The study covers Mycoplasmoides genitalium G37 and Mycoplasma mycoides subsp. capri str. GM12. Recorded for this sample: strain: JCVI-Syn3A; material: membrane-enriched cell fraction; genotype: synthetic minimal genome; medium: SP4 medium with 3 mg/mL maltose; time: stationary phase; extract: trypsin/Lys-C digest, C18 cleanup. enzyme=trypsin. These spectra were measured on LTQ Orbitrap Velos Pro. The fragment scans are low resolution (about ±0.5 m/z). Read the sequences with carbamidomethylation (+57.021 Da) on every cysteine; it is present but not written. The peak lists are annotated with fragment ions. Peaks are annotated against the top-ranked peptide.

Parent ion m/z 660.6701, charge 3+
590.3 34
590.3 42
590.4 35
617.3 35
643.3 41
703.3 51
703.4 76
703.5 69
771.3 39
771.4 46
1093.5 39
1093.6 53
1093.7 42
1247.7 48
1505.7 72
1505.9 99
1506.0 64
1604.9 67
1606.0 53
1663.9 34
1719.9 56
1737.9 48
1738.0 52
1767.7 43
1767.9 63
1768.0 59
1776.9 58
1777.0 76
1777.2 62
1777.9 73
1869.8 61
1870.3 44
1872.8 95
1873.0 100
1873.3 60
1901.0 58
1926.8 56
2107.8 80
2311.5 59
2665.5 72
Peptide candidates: unidentified